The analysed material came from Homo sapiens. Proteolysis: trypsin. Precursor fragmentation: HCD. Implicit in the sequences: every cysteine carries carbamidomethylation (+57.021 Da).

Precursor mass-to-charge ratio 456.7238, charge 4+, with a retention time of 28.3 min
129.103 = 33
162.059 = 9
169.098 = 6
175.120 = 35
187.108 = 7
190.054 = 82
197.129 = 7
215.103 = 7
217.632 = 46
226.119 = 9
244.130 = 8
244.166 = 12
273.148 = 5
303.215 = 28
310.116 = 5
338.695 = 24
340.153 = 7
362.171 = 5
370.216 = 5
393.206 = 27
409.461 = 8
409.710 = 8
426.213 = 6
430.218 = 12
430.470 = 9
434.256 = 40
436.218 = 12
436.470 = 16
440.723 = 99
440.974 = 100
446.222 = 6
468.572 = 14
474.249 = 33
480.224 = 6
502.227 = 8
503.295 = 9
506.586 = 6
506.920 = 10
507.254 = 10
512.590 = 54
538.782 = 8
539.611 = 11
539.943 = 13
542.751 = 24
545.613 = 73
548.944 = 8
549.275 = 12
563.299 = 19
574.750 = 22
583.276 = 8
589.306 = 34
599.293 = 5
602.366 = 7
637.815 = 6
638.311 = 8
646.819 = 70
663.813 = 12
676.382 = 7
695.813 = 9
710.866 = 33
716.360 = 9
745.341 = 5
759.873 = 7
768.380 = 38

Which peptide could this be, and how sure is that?
[+42.0106]-M[+15.9949]VDKDTERDIEMKR (confident, 99%)

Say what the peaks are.
ion	m/z
a_1	162.059
y_1	175.120
internal VD-CO	187.108
b_1	190.054
internal VD	215.103
y_3 2+	217.632
internal DK	244.130
y_4-H2O 2+	273.148
y_2	303.215
y_5 2+	338.695
b_3-CH4SO	340.153
y_9 3+	393.206
y_13 4+	409.461
y_13 4+ iso1	409.710
y_3	434.256
prec-CH4SO 4+	440.723
prec-CH4SO 4+ iso1	440.974
internal DTER	502.227
y_12 3+	512.590
y_8 2+	538.782
y_13 3+	545.613
y_4	563.299
b_9 2+	574.750
b_5-CH4SO	583.276
y_9 2+	589.306
y_10-H2O 2+	637.815
y_10-NH3 2+	638.311
y_10 2+	646.819
y_5	676.382
b_11 2+	695.813
y_11 2+	710.866
y_12-NH3 2+	759.873
y_12 2+	768.380